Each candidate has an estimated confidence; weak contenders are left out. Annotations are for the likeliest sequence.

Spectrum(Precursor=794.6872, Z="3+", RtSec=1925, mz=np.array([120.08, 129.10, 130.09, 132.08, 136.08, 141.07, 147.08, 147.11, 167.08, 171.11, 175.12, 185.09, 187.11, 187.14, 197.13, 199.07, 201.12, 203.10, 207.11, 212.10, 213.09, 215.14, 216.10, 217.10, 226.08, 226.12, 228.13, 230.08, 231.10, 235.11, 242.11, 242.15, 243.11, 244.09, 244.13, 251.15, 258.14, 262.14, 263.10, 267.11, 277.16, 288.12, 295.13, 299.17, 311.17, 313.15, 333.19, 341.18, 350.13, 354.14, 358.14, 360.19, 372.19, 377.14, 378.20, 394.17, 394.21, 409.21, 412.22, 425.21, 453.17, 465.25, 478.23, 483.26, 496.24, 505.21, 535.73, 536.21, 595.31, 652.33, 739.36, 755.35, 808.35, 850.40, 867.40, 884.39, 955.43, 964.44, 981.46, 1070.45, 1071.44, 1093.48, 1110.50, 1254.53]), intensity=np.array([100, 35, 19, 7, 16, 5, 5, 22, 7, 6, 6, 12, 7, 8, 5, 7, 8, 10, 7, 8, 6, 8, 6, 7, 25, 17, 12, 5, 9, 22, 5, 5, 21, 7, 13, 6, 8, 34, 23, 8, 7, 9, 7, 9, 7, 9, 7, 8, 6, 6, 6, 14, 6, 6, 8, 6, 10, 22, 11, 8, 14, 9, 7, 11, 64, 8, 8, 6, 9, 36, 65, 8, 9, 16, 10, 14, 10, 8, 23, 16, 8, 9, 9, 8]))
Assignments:
- 120.08: imm. F
- 129.10: y_1-H2O
- 130.09: y_1-NH3
- 147.11: y_1
- 185.09: int TT-H2O
- 187.11: int VS
- 203.10: int TT
- 213.09: int TE-H2O
- 216.10: int QS
- 226.08: int EN-H2O
- 230.08: int DN
- 231.10: int TE
- 235.11: a_2
- 242.15: int QI
- 243.11: int NQ
- 244.09: int EN
- 244.13: y_2-H2O
- 251.15: int IH
- 262.14: y_2
- 263.10: b_2
- 267.11: int HE
- 288.12: int ADT
- 350.13: int SFD
- 358.14: int DNQ
- 372.19: int QSGV
- 377.14: b_3
- 409.21: y_3
- 425.21: y_8-H2O^2
- 453.17: int HEAD
- 478.23: y_4-H2O
- 496.24: y_4
- 505.21: b_4
- 535.73: b_9^2
- 595.31: y_5
- 652.33: y_6
- 739.36: y_7
- 755.35: b_6
- 850.40: y_8-NH3
- 884.39: b_7
- 955.43: b_8
- 964.44: y_9-NH3
- 981.46: y_9
- 1070.45: b_9
- 1093.48: y_10-NH3
- 1110.50: y_10
First choice: FDNQIHEADTTENQSGVSFDK
Assignment confidence: 0.99
Calculated monoisotopic mass: 2381.0408 Da
Intensity explained: 71%
Backbone bonds with an ion: 16 of 20
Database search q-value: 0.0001
Protein: Sodium/potassium-transporting ATPase subunit alpha-1 (Atp1a1, Q8VDN2)
Protein positions: 393-413
Protein's organism: Mus musculus
Precursor neutral mass: 2381.040 Da
Termini: one end was not made by the enzyme

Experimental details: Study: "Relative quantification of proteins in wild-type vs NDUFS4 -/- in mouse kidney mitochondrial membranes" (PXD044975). The sample is from Mus musculus. Sample details: material: kidney mitochondrial membranes; genotype: Ndufs4 knockout (-/-); health: Leigh syndrome model; time: age 4-5 weeks. The digestion used trypsin. How were the spectra acquired? On Q Exactive HF, using HCD.